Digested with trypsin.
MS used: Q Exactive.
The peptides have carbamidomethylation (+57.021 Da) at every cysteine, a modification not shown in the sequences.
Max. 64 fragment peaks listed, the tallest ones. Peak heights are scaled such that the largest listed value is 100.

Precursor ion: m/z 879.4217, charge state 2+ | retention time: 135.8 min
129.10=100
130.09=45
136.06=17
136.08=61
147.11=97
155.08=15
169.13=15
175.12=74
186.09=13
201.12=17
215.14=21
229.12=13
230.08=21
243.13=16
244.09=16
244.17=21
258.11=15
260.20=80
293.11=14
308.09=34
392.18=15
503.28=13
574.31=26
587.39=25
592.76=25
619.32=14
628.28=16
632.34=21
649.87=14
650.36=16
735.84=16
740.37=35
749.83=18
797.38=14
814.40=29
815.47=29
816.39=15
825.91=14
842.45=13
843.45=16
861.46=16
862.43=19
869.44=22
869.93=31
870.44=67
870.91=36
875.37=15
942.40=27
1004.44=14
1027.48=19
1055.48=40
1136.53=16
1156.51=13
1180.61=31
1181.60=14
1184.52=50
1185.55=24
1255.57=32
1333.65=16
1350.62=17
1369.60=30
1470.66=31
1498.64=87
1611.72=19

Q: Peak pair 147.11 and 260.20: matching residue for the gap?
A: The peaks are 113.09 apart, matching leucine or isoleucine (L/I) with residue mass 113.08.

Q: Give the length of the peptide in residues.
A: Length: 15 residues.

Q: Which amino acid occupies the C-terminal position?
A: K = lysine.

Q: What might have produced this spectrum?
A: {"YDTDRSGFIEANELK": "very strong, 99%"}

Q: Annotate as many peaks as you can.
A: y1-H2O (129.10), y1-NH3 (130.09), imm(Y) (136.08), y1 (147.11), AN internal (186.09), IE-CO internal (215.14), IE internal (243.13), NE internal (244.09), y2 (260.20), y4 (503.28), y5 (574.31), b10++ (592.76), b11++ (628.28), y11++ (632.34), y13++ (740.37), b13++ (749.83), prec-NH3++ (870.91), b8 (942.40), b9 (1055.48), b10 (1184.52), b11 (1255.57), b12 (1369.60), a13 (1470.66), b13 (1498.64), b14 (1611.72)

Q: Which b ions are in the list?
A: b8, b9, b10, b11, b12, b13 and b14.

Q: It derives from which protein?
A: Calretinin (calb2a, Q6PC44), residues 119 to 133.

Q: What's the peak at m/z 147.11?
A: m/z 147.11 is identified as y1, representing the last residue (K), charge 1+.

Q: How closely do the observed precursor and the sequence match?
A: Taking 879.4207 as the calculated m/z, the error equals +1.2 ppm.